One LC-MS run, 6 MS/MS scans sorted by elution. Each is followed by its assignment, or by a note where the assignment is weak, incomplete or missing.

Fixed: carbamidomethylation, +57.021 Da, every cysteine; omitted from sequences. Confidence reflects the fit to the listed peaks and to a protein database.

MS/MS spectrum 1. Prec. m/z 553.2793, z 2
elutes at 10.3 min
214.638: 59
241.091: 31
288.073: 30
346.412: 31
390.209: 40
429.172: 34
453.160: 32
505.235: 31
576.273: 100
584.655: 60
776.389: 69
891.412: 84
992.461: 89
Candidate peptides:
* ITDK(lac)ADTNR	0.90
Elemental formula: C44H76N14O19 | Precursor error: +2.6 ppm
Ions assigned: 390.209 = y3 | 505.235 = y4 | 576.273 = y5 | 776.389 = y6 | 891.412 = y7 | 992.461 = y8

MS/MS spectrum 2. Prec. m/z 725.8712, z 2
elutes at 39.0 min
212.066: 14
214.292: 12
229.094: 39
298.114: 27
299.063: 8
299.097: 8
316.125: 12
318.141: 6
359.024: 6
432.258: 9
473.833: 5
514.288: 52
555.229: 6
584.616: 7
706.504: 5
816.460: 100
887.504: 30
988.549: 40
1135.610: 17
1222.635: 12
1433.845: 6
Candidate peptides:
* NNSFTAPSTVGK(lac)R	0.90
Elemental formula: C61H99N19O22 | Precursor error: +4.6 ppm
Ions assigned: 432.258 = y3 | 816.460 = y7 | 887.504 = y8 | 988.549 = y9 | 1135.610 = y10 | 1222.635 = y11 | 229.094 = b2 | 316.125 = b3 | 514.288 = y4-NH3 | 212.066 = b2-NH3 | 298.114 = b3-H2O | 299.097 = b3-NH3

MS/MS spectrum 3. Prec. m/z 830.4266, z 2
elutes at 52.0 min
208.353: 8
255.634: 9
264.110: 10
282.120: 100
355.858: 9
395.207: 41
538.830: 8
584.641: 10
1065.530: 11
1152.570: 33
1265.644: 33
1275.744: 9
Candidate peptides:
* SGHILSYDNIK(lac)NAR	0.35
* something unlisted	0.65
Ions assigned: 1065.530 = y8 | 1152.570 = y9 | 1265.644 = y10 | 282.120 = b3 | 395.207 = b4 | 264.110 = b3-H2O

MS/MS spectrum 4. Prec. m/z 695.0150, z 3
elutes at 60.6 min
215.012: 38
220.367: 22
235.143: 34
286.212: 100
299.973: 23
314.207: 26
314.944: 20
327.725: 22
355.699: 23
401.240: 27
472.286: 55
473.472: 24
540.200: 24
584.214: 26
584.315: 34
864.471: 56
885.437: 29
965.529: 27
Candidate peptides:
* K(lac)LSSWDQAETPGHTPSLR as its M+1 isotope	0.40
* something unlisted	0.60
Ions assigned: 472.286 = y4 | 355.699 = y6++ | 864.471 = y8 | 965.529 = y9 | 314.207 = b2 | 401.240 = b3 | 286.212 = a2

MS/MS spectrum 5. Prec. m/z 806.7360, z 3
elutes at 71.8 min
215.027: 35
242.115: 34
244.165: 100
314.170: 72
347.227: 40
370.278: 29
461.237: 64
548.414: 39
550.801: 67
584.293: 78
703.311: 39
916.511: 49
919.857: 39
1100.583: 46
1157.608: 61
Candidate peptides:
* ASGSGGGSAALGPSGFGPSGGSGTK(lac)LPK	0.40
* something unlisted	0.60
Ions assigned: 244.165 = y2 | 916.511 = y9 | 1100.583 = y11 | 550.801 = y11++ | 1157.608 = y12 | 703.311 = b10 | 242.115 = GPS internal

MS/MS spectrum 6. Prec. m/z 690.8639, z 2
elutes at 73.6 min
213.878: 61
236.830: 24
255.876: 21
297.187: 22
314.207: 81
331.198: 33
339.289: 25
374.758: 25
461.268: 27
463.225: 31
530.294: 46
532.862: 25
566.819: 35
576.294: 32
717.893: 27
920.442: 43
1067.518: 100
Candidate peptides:
* LK(lac)FDFQAQSPK	0.90
Elemental formula: C64H97N15O19 | Precursor error: +3.4 ppm
Ions assigned: 331.198 = y3 | 530.294 = y5 | 920.442 = y8 | 1067.518 = y9 | 314.207 = b2 | 461.268 = b3 | 576.294 = b4 | 297.187 = b2-NH3

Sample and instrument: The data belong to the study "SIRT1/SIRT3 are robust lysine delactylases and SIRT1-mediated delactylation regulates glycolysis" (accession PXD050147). The analysed material came from Homo sapiens. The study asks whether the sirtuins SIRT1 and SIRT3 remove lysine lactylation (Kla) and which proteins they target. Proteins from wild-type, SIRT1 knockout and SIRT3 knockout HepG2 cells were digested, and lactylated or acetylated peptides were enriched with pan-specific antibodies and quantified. Sample details: strain: HepG2; material: cells; health: hepatoblastoma; genotype: wild type; extract: lysine lactylation peptide enrichment (pan anti-Kla). Digest: trypsin. Fragmentation was carried out by HCD, with Q Exactive HF as the instrument.